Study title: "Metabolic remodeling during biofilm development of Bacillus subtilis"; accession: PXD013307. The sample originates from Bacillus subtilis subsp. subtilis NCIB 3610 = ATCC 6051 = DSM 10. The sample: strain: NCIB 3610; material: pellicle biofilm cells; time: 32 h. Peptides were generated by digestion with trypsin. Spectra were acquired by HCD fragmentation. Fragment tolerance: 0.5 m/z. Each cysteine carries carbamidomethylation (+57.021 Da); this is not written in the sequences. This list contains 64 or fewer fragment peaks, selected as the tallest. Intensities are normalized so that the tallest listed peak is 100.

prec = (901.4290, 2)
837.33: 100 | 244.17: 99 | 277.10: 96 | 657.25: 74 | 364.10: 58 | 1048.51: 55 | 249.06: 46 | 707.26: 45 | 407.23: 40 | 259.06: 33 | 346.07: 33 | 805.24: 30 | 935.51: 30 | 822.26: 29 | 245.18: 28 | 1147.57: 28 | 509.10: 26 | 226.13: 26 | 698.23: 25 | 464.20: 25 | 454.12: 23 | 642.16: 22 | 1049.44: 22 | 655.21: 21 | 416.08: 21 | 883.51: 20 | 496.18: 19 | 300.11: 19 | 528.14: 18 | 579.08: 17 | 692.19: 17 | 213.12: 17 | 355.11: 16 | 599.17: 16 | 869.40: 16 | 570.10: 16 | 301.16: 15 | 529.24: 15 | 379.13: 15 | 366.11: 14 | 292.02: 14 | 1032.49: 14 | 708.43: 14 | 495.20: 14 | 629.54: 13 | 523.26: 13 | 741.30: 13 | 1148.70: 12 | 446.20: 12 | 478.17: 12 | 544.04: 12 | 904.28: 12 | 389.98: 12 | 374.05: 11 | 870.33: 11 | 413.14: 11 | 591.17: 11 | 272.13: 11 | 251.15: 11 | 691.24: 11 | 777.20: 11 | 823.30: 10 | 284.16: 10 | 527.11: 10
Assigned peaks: 244.17 [y2] | 407.23 [y3] | 707.26 [y5] | 822.26 [y6] | 935.51 [y7] | 1048.51 [y8] | 1147.57 [y9] | 277.10 [b2] | 364.10 [b3] | 527.11 [b4] | 655.21 [b5] | 226.13 [y2-18] | 259.06 [b2-18] | 346.07 [b3-18] | 509.10 [b4-18] | 249.06 [a2] | 708.43 [y5 iso1] | 823.30 [y6 iso1] | 1049.44 [y8 iso1] | 1148.70 [y9 iso1]
Candidate: M[+15.9949]ESYQVLLDHYYPK, 99%
Formula: C83H120N18O25S | Theoretical neutral mass: 1800.8393 Da | Precursor error: +2.3 ppm | Protein match: Sulfate adenylyltransferase (sat, O34764) | Location: 228-241 | Order not fixed by the main ion series: M1-E2, H10-Y11, P13-K14